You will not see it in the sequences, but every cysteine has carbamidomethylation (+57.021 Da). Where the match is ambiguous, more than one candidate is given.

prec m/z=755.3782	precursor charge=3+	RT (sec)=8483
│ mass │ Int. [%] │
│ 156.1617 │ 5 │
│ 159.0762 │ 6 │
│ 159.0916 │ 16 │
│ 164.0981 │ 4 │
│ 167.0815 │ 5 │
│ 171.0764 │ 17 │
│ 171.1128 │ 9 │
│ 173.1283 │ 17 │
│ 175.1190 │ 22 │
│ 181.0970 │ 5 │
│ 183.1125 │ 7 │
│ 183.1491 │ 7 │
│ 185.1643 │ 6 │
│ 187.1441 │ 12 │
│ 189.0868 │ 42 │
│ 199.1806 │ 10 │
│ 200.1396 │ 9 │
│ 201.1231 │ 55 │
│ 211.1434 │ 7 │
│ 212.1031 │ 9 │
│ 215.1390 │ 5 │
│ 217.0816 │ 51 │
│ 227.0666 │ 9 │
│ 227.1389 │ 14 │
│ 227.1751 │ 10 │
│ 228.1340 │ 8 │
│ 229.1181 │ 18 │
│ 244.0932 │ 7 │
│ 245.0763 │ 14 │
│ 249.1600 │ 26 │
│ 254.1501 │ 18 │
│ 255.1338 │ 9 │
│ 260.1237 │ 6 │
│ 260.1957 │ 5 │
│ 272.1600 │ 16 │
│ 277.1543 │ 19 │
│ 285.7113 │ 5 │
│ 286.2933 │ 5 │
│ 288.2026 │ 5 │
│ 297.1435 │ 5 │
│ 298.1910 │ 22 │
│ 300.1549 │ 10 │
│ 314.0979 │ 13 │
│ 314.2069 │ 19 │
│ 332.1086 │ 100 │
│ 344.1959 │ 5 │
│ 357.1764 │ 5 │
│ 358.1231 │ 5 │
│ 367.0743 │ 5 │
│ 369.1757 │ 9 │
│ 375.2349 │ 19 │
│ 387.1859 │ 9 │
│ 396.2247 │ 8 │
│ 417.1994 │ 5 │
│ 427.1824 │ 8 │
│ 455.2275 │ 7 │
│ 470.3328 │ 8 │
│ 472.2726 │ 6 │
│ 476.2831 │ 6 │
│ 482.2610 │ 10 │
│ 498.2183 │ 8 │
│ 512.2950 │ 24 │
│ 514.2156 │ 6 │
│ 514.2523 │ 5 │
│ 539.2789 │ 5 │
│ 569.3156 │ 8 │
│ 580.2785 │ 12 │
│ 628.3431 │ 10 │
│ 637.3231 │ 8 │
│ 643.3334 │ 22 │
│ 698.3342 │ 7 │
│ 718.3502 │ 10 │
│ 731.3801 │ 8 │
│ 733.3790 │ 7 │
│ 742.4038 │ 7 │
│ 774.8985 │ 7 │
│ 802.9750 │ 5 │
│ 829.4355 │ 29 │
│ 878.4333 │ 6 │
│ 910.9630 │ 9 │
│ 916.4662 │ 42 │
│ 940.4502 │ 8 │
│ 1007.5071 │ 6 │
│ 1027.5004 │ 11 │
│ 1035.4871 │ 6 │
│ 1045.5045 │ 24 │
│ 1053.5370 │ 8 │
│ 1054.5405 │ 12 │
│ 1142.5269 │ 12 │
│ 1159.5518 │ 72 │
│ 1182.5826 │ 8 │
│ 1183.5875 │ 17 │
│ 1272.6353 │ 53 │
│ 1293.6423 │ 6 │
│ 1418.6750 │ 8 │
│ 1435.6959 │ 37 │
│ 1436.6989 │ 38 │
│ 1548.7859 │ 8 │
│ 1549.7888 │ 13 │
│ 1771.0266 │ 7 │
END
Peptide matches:
- SEDLASLLYLNESSVMHSLR - confident
PTMs: none
Theoretical neutral mass: 2263.1154 Da
Measured neutral mass: 2263.113 Da
Residues the ladder does not order: S1-E2, L4-L7
Identified fragments: {"159.0762": "AS internal", "173.1283": "SL-CO internal", "175.1190": "y1", "183.1125": "SL-H2O internal", "189.0868": "a2", "199.1806": "LL-CO internal", "200.1396": "LN-CO internal", "201.1231": "SL internal", "217.0816": "b2", "227.0666": "ED-H2O internal", "227.1751": "LL internal", "228.1340": "LN internal", "229.1181": "DL internal", "244.0932": "NE internal", "245.0763": "ED internal", "249.1600": "LY-CO internal", "254.1501": "LAS-H2O internal", "272.1600": "LAS internal", "277.1543": "LY internal", "288.2026": "y2", "300.1549": "DLA internal", "314.0979": "b3-H2O", "314.2069": "SLL internal", "332.1086": "b3", "357.1764": "LNE internal", "375.2349": "y3", "387.1859": "DLAS internal", "427.1824": "b4-H2O", "498.2183": "b5-H2O", "512.2950": "y4", "514.2523": "y9-H2O(2+)", "580.2785": "y10(2+)", "643.3334": "y5", "698.3342": "b7-H2O", "718.3502": "y12(2+)", "742.4038": "y6", "774.8985": "y13(2+)", "829.4355": "b8", "916.4662": "y8", "1027.5004": "y9-H2O", "1045.5045": "y9", "1142.5269": "y10-NH3", "1159.5518": "y10", "1272.6353": "y11", "1418.6750": "b13-NH3", "1435.6959": "b13", "1436.6989": "b13 iso1", "1548.7859": "y13", "1549.7888": "y13 iso1"}

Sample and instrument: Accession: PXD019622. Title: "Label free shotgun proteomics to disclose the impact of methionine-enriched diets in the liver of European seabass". Organism of origin: Dicentrarchus labrax. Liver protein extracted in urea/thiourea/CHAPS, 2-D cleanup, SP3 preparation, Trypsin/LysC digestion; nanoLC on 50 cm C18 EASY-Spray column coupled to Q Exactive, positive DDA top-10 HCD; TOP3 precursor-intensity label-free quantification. The sample: material: liver; time: 85 days of feeding. The digestion used trypsin. Instrument used: Q Exactive.